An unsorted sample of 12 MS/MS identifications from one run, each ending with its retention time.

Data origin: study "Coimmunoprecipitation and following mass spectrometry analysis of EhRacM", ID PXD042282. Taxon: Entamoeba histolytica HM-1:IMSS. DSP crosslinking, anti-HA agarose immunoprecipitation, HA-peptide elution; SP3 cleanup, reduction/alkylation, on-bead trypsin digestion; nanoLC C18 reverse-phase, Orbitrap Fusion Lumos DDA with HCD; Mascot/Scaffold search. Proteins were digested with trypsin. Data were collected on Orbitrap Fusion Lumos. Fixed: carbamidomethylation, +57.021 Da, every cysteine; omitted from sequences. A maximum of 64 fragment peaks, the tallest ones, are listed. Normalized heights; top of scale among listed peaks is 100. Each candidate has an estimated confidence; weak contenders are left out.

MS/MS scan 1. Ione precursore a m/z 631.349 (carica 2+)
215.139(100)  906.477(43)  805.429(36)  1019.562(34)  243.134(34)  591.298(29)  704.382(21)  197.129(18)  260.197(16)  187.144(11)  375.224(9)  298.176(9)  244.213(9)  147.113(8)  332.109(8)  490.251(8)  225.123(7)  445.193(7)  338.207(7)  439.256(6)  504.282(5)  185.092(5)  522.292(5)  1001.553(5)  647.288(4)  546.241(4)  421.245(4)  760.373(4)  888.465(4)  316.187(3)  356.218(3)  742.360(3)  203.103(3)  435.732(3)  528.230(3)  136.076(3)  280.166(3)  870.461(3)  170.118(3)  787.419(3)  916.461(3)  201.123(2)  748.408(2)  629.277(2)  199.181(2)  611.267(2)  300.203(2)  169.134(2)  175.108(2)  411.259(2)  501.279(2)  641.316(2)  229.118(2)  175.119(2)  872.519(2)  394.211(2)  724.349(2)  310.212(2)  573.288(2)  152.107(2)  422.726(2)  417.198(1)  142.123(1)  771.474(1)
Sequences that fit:
1. EILTTITDDLK (high, 99%)
Peak assignments: a2 = 215.14, y8 = 906.48, y7 = 805.43, y9 = 1019.56, b2 = 243.13, y5 = 591.30, y6 = 704.38, y2 = 260.20, y3 = 375.22, internal LTT-H2O = 298.18, y1 = 147.11, internal TDD = 332.11, y4 = 490.25, b2-H2O = 225.12, internal ITDD = 445.19, b3-H2O = 338.21, b4-H2O = 439.26, internal TT-H2O = 185.09, y9-H2O = 1001.55, y8-H2O = 888.47, internal LTT = 316.19, b3 = 356.22, internal TT = 203.10, y7-H2O = 787.42, internal DL-CO = 201.12, internal TT-CO = 175.11, y9-H2O(2+) = 501.28, internal DL = 229.12, y7-H2O(2+) = 394.21, y5-H2O = 573.29
Retention time: 69.7 min

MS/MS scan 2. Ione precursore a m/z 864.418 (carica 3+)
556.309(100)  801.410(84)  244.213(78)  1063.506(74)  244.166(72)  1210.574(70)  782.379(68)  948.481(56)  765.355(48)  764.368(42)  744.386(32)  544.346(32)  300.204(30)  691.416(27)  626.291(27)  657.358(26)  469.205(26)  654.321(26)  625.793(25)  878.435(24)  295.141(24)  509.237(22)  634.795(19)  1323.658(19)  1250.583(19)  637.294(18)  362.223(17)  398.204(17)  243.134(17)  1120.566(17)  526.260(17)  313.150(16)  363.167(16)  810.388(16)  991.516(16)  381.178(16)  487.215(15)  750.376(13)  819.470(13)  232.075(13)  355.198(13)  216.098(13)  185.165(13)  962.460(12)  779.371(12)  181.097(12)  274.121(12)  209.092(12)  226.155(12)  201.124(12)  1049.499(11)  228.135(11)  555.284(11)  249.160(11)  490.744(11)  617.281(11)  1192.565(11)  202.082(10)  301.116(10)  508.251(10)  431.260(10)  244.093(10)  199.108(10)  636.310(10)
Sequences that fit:
1. QPATQQQPTSNSLFDFGSTPSQPK (high, 99%)
Peak assignments: y5 = 556.31, y8 = 801.41, y10 = 1063.51, y2 = 244.17, y11 = 1210.57, b7 = 782.38, y9 = 948.48, b7-NH3 = 765.36, b7-H2O = 764.37, y7 = 744.39, y6 = 657.36, b6 = 654.32, internal PSQ-H2O = 295.14, b5-NH3 = 509.24, y12 = 1323.66, b12-H2O = 1250.58, b6-NH3 = 637.29, b4 = 398.20, b5 = 526.26, internal PSQ = 313.15, b4-NH3 = 381.18, internal PTSNS = 487.22, y3-NH3 = 355.20, internal SQ = 216.10, internal PT-H2O = 181.10, b2-NH3 = 209.09, y2-H2O = 226.16, internal SL = 201.12, b10-H2O = 1049.50, y11-H2O = 1192.57, internal SN = 202.08, b5-H2O = 508.25, internal PT = 199.11, b6-H2O = 636.31
Retention time: 65.3 min

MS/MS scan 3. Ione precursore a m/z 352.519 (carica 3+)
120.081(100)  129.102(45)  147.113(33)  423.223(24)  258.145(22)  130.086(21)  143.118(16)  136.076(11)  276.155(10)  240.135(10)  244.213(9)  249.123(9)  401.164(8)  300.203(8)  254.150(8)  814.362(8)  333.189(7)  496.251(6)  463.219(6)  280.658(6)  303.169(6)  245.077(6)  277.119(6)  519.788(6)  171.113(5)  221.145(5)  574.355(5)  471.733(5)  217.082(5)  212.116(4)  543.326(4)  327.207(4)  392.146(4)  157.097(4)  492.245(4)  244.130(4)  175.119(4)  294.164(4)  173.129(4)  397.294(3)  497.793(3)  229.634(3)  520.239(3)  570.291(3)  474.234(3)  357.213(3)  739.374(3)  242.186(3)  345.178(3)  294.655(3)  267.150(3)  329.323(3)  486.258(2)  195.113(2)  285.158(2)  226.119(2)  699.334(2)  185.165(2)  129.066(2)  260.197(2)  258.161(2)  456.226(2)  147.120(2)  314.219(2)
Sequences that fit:
1. LKDEFFEK (high, 99%)
Peak assignments: imm F = 120.08, y1-H2O = 129.10, y1 = 147.11, y3 = 423.22, y2-H2O = 258.15, y1-NH3 = 130.09, y2 = 276.16, internal EF-CO = 249.12, y6 = 814.36, y7-NH3(2+) = 463.22, internal DE = 245.08, internal EF = 277.12, y7(2+) = 471.73, internal DE-CO = 217.08, y3(2+) = 212.12, internal DEF = 392.15, internal KD = 244.13, internal KDEF = 520.24, y4 = 570.29, b3 = 357.21, b2 = 242.19, b4 = 486.26, y5 = 699.33
Retention time: 44.8 min

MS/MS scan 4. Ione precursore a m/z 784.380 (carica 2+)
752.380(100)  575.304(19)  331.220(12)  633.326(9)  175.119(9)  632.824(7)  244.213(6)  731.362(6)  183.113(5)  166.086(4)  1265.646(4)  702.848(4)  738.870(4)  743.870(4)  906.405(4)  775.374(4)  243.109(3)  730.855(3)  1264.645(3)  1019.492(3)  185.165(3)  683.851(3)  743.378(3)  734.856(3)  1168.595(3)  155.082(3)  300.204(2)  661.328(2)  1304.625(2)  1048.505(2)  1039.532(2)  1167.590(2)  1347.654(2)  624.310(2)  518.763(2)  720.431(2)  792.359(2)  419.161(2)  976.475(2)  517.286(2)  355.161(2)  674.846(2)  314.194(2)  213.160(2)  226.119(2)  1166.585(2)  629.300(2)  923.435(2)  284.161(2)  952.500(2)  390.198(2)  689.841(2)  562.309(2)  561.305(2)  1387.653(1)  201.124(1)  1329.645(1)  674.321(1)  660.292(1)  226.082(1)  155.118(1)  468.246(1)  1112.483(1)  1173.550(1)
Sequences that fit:
1. VM[+15.9949]GDILNYEADRR (high, 99%)
Peak assignments: precursor-CH4SO(2+) = 752.38, y9(2+) = 575.30, y2 = 331.22, y10(2+) M+1 = 633.33, y1 = 175.12, y10(2+) = 632.82, b2-CH4SO = 183.11, y10 M+1 = 1265.65, y12-CH4SO(2+) = 702.85, y7-NH3 = 906.41, precursor-H2O(2+) = 775.37, y10 = 1264.65, y8-NH3 = 1019.49, y12(2+) = 734.86, y11(2+) = 661.33, y11-NH3 = 1304.63, y10-NH3(2+) = 624.31, y8(2+) = 518.76, y6-NH3 = 792.36, b4 = 419.16, y4 = 517.29, b4-CH4SO = 355.16, y2-NH3 = 314.19, y5-NH3 = 629.30, y7 = 923.44, b12-CH4SO = 1329.65, b5-CH4SO = 468.25, b11-CH4SO = 1173.55
Retention time: 48.1 min

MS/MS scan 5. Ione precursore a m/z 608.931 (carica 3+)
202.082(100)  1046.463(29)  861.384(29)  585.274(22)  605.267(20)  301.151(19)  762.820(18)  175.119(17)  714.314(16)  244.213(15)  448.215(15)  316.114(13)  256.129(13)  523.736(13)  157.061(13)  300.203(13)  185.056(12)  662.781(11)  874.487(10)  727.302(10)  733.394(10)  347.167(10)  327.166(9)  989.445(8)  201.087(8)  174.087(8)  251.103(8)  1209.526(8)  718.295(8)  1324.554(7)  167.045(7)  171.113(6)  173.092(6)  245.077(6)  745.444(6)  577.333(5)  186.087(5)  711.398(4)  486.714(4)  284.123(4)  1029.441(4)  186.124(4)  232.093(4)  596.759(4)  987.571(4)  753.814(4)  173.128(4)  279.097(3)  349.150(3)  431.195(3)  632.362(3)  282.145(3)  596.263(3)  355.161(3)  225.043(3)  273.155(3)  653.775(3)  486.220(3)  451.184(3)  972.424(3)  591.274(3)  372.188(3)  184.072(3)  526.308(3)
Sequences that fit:
1. SNVAEDYGQFEHTGDR (high, 99%)
Peak assignments: b2 = 202.08, y9 = 1046.46, y7 = 861.38, y5 = 585.27, y10(2+) = 605.27, b3 = 301.15, y13(2+) = 762.82, y1 = 175.12, y6 = 714.31, y4 = 448.22, internal AED = 316.11, y9(2+) = 523.74, b2-NH3 = 185.06, y11(2+) = 662.78, y12(2+) = 727.30, y3 = 347.17, y8 = 989.45, internal AE = 201.09, y3(2+) = 174.09, internal DY-CO = 251.10, y10 = 1209.53, y12-H2O(2+) = 718.30, y11 = 1324.55, internal VA = 171.11, internal AE-CO = 173.09, internal ED = 245.08, internal GQ = 186.09, y8-NH3(2+) = 486.71, b3-NH3 = 284.12, y9-NH3 = 1029.44, y10-NH3(2+) = 596.76, y13-H2O(2+) = 753.81, internal DY = 279.10, y6-NH3(2+) = 349.15, y7(2+) = 431.20, y10-H2O(2+) = 596.26, b4-NH3 = 355.16, a3 = 273.16, y11-H2O(2+) = 653.78, y8-H2O(2+) = 486.22, y8-NH3 = 972.42, b4 = 372.19, b2-H2O = 184.07
Probably mixed in: SGSLELDELKK, charge 2, m/z 609.83; its peaks: b3 = 232.09, y5 = 632.36, y6 = 745.44, y7 = 874.49, y8 = 987.57
Retention time: 46.1 min

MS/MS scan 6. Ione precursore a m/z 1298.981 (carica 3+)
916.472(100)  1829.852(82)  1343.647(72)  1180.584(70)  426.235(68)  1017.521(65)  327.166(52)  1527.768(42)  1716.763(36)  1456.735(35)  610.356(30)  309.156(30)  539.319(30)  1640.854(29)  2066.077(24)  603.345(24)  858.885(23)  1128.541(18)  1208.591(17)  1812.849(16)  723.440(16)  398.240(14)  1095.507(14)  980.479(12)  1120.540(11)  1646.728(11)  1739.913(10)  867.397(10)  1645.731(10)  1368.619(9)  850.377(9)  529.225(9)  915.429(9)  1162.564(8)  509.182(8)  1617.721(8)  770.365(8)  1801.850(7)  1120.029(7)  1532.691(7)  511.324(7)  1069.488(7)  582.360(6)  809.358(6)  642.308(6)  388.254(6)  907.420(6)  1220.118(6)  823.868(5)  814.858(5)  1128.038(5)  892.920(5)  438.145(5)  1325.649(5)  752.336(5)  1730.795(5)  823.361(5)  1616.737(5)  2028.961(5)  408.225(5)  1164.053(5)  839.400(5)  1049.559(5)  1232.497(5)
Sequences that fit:
1. VNSLDNSHIDLCYNALPTQVIALYYTPTDSQLQK (high, 99%)
Peak assignments: y8 = 916.47, b16 = 1829.85, y11 = 1343.65, y10 = 1180.58, internal PTQV = 426.24, y9 = 1017.52, internal PTQ = 327.17, y13 = 1527.77, b15 = 1716.76, y12 = 1456.74, internal PTQVIA = 610.36, internal PTQ-H2O = 309.16, internal PTQVI = 539.32, y14 = 1640.85, y18 = 2066.08, y5 = 603.35, b15(2+) = 858.89, b11 = 1208.59, b10 = 1095.51, b9 = 980.48, b14 M+1 = 1646.73, y15 = 1739.91, b8 = 867.40, b14 = 1645.73, b12 = 1368.62, b8-NH3 = 850.38, internal PTDSQ = 529.23, b16(2+) = 915.43, y10-H2O = 1162.56, internal CYNA = 509.18, a14 = 1617.72, a16 = 1801.85, internal PTDSQL = 642.31, y3 = 388.25, b14(2+) M+1 = 823.87, b14-NH3(2+) = 814.86, b20(2+) = 1128.04, internal CYN = 438.15, b14(2+) = 823.36, a8 = 839.40
Retention time: 84.5 min

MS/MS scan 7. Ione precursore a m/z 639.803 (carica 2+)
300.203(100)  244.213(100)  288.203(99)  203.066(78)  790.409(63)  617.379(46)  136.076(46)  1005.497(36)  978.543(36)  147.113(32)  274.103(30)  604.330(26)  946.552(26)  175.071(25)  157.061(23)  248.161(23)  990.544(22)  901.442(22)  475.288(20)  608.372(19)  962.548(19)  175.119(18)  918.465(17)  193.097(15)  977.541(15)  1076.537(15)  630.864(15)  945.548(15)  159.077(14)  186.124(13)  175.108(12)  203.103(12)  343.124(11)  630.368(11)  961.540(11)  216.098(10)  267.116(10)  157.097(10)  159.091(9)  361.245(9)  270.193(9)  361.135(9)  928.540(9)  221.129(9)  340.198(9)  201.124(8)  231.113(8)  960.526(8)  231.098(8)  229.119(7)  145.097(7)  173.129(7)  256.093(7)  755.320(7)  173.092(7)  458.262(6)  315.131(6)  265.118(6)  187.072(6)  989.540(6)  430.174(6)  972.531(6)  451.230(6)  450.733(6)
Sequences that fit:
1. SDASQWENLTK (high, 99%)
Peak assignments: b2 = 203.07, y6 = 790.41, y8 = 1005.50, y1 = 147.11, b3 = 274.10, y5 = 604.33, a2 = 175.07, y2 = 248.16, y7-NH3 = 901.44, y4 = 475.29, y7 = 918.47, y9 = 1076.54, b4-H2O = 343.12, imm W = 159.09, y3 = 361.25, b4 = 361.14, b3-H2O = 256.09, y4-NH3 = 458.26, internal WEN = 430.17, y7-H2O(2+) = 450.73
Retention time: 53.1 min

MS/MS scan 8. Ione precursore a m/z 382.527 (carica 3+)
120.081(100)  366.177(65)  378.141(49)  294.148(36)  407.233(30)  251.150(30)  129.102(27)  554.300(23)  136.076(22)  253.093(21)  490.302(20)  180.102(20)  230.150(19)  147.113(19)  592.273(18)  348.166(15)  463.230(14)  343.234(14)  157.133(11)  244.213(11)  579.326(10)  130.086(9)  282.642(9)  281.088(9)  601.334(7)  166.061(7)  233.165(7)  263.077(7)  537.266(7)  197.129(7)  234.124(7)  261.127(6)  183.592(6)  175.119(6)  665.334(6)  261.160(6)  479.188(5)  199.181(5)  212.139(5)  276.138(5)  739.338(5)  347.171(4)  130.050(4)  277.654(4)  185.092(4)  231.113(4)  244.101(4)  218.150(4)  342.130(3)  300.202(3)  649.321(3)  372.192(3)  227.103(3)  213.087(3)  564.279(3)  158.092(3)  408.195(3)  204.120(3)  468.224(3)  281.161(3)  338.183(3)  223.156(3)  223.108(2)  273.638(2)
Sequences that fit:
1. IHDPEFLM[+15.9949]K (high, 99%)
Peak assignments: imm F = 120.08, b3 = 366.18, y2 = 294.15, y3 = 407.23, b2 = 251.15, y1-H2O = 129.10, y4 = 554.30, internal HD = 253.09, y4-CH4SO = 490.30, y2-CH4SO = 230.15, y1 = 147.11, b5 = 592.27, b3-H2O = 348.17, b4 = 463.23, y3-CH4SO = 343.23, y1-NH3 = 130.09, internal FL-CO = 233.17, internal LM[+15.9949] = 261.13, b3(2+) = 183.59, y5-H2O = 665.33, internal FL = 261.16, internal HDPE = 479.19, y2-H2O = 276.14, b6 = 739.34, y4(2+) = 277.65, internal DP-CO = 185.09, internal DPE = 342.13, internal PE = 227.10, internal DP = 213.09, a5 = 564.28, internal FLM[+15.9949] = 408.20, y3(2+) = 204.12, a3 = 338.18, a2 = 223.16
Retention time: 43.0 min

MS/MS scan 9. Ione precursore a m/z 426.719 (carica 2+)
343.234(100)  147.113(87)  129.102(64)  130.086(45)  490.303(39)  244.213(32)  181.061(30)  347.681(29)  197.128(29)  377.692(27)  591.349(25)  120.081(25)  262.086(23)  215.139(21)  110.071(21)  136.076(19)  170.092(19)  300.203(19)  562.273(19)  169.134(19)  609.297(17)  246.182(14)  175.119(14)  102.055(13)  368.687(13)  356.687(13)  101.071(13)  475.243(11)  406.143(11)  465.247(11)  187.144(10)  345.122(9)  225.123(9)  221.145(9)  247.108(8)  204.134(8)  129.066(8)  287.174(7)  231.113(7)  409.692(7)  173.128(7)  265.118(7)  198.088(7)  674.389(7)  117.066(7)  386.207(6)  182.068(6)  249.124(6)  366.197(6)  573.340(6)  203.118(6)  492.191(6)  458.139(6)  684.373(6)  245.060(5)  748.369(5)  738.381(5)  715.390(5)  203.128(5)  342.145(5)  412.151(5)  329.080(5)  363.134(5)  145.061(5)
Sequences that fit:
1. NM[+15.9949]TFPVK (high, 99%)
Peak assignments: y3 = 343.23, y1 = 147.11, y1-H2O = 129.10, y1-NH3 = 130.09, y4 = 490.30, y5 = 591.35, imm F = 120.08, b2 = 262.09, y2 = 246.18, b3-H2O = 345.12, y5-H2O(2+) = 287.17, b2-CH4SO = 198.09, y6-CH4SO = 674.39, y5-H2O = 573.34, b4-H2O = 492.19, b2-NH3 = 245.06, y6 = 738.38, b3 = 363.13
Retention time: 35.4 min

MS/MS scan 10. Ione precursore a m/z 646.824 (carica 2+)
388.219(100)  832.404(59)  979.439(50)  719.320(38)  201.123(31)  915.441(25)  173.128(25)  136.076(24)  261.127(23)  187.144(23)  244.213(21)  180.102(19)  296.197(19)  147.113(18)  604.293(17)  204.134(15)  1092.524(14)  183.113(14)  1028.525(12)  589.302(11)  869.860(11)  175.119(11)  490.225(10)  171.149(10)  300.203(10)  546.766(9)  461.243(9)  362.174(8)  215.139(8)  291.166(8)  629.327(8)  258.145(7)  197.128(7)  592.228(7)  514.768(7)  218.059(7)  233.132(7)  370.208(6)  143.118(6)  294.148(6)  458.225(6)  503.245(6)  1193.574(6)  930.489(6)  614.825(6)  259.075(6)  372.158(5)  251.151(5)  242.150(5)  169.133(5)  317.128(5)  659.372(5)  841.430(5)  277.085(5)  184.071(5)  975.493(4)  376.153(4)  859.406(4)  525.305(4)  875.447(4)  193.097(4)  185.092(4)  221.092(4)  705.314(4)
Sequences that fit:
1. VTIM[+15.9949]LDTDPSGK (high, 99%)
Peak assignments: y4 = 388.22, y8 = 832.40, y9 = 979.44, y7 = 719.32, b2 = 201.12, y9-CH4SO = 915.44, a2 = 173.13, internal IM[+15.9949] = 261.13, internal TI-CO = 187.14, b3-H2O = 296.20, y1 = 147.11, y6 = 604.29, y2 = 204.13, y10 = 1092.52, b2-H2O = 183.11, y10-CH4SO = 1028.53, y9(2+) = 490.23, y10(2+) = 546.77, b4 = 461.24, internal TIM[+15.9949] = 362.17, internal TI = 215.14, y3 = 291.17, internal TI-H2O = 197.13, y10-CH4SO(2+) = 514.77, internal IM[+15.9949]-CO = 233.13, y4-H2O = 370.21, y9-CH4SO(2+) = 458.23, y5 = 503.25, y11 = 1193.57, precursor-CH4SO(2+) = 614.83, b8-CH4SO = 841.43, internal M[+15.9949]LD = 376.15, internal PS = 185.09
Retention time: 51.2 min

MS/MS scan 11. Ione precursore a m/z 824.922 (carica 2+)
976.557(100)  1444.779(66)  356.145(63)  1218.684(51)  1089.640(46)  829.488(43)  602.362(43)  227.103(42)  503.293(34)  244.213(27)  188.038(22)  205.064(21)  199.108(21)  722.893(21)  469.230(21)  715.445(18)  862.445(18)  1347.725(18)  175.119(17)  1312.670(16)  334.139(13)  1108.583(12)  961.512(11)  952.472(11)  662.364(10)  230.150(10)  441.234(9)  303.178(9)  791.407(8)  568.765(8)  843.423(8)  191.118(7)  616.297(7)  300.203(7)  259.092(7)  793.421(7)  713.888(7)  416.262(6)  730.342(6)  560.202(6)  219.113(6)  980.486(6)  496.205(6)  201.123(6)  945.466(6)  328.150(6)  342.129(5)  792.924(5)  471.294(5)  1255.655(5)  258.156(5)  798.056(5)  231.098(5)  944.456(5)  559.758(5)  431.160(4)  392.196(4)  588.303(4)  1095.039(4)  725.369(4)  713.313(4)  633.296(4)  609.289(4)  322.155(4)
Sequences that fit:
1. GM[+15.9949]PEEIFNIVSLQR (high, 99%)
Peak assignments: y8 = 976.56, y12 = 1444.78, internal PEE = 356.15, y10 = 1218.68, y9 = 1089.64, y7 = 829.49, y5 = 602.36, internal PE = 227.10, y4 = 503.29, b2 = 205.06, internal PE-CO = 199.11, y12(2+) = 722.89, internal PEEI = 469.23, y6 = 715.45, y11 = 1347.73, y1 = 175.12, y2 = 303.18, internal PEEIF = 616.30, internal EE = 259.09, precursor-CH4SO(2+) M+1 = 793.42, y12-H2O(2+) = 713.89, y3 = 416.26, internal PEEIFN = 730.34, b5 = 560.20, b5-CH4SO = 496.21, internal SL = 201.12, precursor-CH4SO(2+) = 792.92, internal EE-CO = 231.10, b4 = 431.16, b6-CH4SO = 609.29
Retention time: 76.6 min

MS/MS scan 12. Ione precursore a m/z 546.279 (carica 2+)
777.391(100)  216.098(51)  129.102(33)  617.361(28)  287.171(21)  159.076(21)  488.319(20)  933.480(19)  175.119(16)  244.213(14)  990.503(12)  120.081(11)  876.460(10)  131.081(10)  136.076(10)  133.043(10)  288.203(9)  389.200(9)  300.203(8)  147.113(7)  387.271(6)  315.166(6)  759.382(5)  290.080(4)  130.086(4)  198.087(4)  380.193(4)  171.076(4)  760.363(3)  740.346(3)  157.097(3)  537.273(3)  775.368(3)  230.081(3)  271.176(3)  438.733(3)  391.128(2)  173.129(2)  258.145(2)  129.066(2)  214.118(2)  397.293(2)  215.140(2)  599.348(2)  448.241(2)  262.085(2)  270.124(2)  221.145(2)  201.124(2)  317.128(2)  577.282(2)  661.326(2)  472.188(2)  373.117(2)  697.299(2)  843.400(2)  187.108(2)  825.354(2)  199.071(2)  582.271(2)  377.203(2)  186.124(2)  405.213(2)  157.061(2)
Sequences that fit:
1. TGGVCETVLR (high, 99%)
Peak assignments: y6 = 777.39, b3 = 216.10, internal GV-CO = 129.10, y5 = 617.36, a4 = 287.17, b2 = 159.08, y4 = 488.32, y8 = 933.48, y1 = 175.12, y9 = 990.50, y7 = 876.46, a2 = 131.08, imm C(cam) = 133.04, y2 = 288.20, y6(2+) = 389.20, y3 = 387.27, b4 = 315.17, y6-H2O = 759.38, internal CE = 290.08, b3-H2O = 198.09, y6-H2O(2+) = 380.19, y6-NH3 = 760.36, internal GV = 157.10, precursor-H2O(2+) = 537.27, y2-NH3 = 271.18, y7(2+) = 438.73, internal CET = 391.13, internal TV-CO = 173.13, internal GGV = 214.12, y5-H2O = 599.35, internal CE-CO = 262.09, internal TV = 201.12, internal GVC = 317.13, internal CET-H2O = 373.12
Retention time: 41.5 min